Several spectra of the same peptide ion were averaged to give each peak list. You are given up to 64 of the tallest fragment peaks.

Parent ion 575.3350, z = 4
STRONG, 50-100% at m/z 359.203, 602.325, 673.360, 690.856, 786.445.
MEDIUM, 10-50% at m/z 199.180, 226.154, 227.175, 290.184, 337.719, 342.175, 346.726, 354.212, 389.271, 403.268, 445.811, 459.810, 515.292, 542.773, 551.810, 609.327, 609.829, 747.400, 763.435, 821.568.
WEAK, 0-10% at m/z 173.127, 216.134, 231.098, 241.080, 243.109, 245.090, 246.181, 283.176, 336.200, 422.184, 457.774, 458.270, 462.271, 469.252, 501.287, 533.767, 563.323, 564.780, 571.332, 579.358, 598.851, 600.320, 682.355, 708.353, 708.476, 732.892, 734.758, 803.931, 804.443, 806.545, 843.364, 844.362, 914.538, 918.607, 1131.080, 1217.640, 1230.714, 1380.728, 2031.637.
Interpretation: PGKAPKLLIYDTSKLASGVPSR
Reliability: almost certain, 99%
Other possibilities: none found
PTMs: none
Formula: C104H176N28O30
Share of listed intensity explained: 74%
Fragment ions: int. LL-CO = 199.180, int. SK = 216.134, int. PK = 226.154, int. LL = 227.175, b3 = 283.176, b6(2+) = 290.184, b4-H2O = 336.200, b7-H2O(2+) = 337.719, y3-NH3 = 342.175, b7(2+) = 346.726, b4 = 354.212, y3 = 359.203, b8(2+) = 403.268, y9(2+) = 457.774, y4 = 458.270, b9(2+) = 459.810, b13(3+) = 462.271, y10(2+) = 501.287, y5 = 515.292, y11(2+) = 551.810, b6 = 579.358, b11(2+) = 598.851, y12-H2O(2+) = 600.320, y6 = 602.325, y12(2+) = 609.327, y12(2+) iso1 = 609.829, y7 = 673.360, y13(2+) = 690.856, y14(2+) = 747.400, y8 = 786.445, y9 = 914.538, b9 = 918.607, y12 = 1217.640

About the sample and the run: Tandem mass spectra were obtained by HCD.